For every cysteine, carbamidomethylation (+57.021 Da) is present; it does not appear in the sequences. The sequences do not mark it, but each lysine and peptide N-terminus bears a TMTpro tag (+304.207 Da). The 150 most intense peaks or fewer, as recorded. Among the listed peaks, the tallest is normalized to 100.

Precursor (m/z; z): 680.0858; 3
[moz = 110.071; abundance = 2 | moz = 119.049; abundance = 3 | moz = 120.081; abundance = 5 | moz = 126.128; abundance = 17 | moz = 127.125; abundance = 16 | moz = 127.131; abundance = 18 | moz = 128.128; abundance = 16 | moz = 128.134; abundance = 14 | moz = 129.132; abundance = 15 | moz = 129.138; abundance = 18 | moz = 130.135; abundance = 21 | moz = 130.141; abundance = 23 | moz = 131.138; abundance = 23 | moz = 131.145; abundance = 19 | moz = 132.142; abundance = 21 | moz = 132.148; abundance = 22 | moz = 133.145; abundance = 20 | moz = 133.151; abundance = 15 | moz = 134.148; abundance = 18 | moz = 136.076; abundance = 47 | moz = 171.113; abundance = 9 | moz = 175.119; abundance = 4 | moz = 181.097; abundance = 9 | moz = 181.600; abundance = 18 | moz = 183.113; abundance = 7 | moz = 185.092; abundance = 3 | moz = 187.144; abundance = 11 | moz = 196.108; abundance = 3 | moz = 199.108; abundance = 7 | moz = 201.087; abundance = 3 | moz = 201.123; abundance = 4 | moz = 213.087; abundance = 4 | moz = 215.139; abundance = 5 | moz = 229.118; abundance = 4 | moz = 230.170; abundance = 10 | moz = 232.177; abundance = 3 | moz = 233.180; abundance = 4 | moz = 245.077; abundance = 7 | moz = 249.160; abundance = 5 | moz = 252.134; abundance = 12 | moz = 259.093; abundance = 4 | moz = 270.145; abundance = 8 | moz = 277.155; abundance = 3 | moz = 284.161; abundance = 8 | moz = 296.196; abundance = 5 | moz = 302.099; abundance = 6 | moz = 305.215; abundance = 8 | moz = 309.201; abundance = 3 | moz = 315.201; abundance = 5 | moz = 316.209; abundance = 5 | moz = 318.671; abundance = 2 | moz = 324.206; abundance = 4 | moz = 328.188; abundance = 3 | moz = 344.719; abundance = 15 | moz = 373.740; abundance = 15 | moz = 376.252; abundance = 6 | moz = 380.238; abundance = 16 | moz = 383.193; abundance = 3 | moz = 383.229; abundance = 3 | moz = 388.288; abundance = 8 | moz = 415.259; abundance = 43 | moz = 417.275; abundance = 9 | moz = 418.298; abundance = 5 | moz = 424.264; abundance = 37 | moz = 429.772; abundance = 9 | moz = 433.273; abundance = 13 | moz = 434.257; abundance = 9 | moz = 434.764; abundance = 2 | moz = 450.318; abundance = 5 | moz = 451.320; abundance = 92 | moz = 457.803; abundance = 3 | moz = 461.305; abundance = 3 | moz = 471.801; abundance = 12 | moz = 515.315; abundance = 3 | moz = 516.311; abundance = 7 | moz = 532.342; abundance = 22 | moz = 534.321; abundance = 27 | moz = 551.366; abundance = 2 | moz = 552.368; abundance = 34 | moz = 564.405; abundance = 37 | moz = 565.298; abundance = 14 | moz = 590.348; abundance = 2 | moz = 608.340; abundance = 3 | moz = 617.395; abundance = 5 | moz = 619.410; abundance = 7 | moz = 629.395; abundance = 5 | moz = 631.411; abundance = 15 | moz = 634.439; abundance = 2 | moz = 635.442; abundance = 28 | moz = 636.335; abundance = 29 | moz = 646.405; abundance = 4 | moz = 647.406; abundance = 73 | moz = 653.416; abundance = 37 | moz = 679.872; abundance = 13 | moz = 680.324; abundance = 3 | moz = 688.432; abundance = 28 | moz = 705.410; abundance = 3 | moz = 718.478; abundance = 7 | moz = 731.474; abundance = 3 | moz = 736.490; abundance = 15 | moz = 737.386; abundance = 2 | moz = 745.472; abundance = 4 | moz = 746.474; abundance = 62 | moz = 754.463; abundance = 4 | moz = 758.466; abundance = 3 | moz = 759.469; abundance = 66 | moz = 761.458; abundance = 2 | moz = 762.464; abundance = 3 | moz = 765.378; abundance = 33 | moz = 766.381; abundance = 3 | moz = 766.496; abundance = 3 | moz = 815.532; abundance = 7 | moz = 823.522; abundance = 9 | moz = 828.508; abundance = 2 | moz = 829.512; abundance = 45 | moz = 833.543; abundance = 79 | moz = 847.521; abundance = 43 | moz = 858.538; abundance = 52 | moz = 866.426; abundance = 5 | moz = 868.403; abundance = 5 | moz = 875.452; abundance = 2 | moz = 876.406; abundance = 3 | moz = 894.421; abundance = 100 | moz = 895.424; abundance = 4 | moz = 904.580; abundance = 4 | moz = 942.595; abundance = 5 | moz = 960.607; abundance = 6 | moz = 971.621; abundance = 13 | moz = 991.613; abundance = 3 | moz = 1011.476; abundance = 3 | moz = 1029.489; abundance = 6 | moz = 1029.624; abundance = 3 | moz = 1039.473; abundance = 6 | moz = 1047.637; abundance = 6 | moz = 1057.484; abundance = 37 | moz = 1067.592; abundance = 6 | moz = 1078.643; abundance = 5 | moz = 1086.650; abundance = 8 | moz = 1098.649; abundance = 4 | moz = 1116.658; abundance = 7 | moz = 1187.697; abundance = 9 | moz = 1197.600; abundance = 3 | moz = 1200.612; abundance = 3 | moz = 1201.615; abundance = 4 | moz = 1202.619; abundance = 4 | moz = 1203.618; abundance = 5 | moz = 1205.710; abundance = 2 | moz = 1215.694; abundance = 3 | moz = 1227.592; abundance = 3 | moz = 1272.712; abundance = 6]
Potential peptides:
1. AGTLVTLSSAPTAIK (confident)
Mods: only the fixed ones
Chemical formula: C79[13C]14H162N18[15N]4O27
Theoretical neutral mass: 2037.2331 Da
Precursor error: +1.2 ppm
Intensity explained: 52%
From protein: Coatomer subunit beta (Copb1, Q9JIF7)
Location: 265-279
Observed mass: 2037.236 Da
Peptide ends: one end was not made by the enzyme
Annotation: 126.13 -> reporter, 127.13 -> reporter, 127.13 -> reporter, 128.13 -> reporter, 128.13 -> reporter, 129.13 -> reporter, 129.14 -> reporter, 130.14 -> reporter, 130.14 -> reporter, 131.14 -> reporter, 131.15 -> reporter, 132.14 -> reporter, 132.15 -> reporter, 133.15 -> reporter, 133.15 -> reporter, 134.15 -> reporter, 171.11 -> internal PT-CO, 181.10 -> internal PT-H2O, 183.11 -> internal VT-H2O, 187.14 -> internal TL-CO, 199.11 -> internal PT, 201.12 -> internal VT, 215.14 -> internal TL, 252.13 -> internal APT-H2O, 270.15 -> internal APT, 305.22 -> tag ion, 376.25 -> b(1)+, 383.23 -> internal PTAI, 415.26 -> b(2)-H2O+, 417.28 -> y(5)++, 433.27 -> b(2)+, 451.32 -> y(1)+, 516.31 -> b(3)-H2O+, 534.32 -> b(3)+, 564.41 -> y(2)+, 619.41 -> a(4)+, 629.40 -> b(4)-H2O+, 635.44 -> y(3)+, 647.41 -> b(4)+, 718.48 -> y(4)-H2O+, 736.49 -> y(4)+, 746.47 -> b(5)+, 815.53 -> y(5)-H2O+, 829.51 -> b(6)-H2O+, 833.54 -> y(5)+, 847.52 -> b(6)+, 904.58 -> y(6)+, 942.60 -> b(7)-H2O+, 960.61 -> b(7)+, 991.61 -> y(7)+, 1029.62 -> b(8)-H2O+, 1047.64 -> b(8)+, 1078.64 -> y(8)+, 1116.66 -> b(9)-H2O+, 1187.70 -> b(10)-H2O+, 1205.71 -> b(10)+

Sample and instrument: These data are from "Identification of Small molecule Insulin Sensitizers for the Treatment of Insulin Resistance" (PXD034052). Origin (species): Mus musculus. Peptides were generated by digestion with trypsin. Run on Orbitrap Eclipse, fragmented with HCD.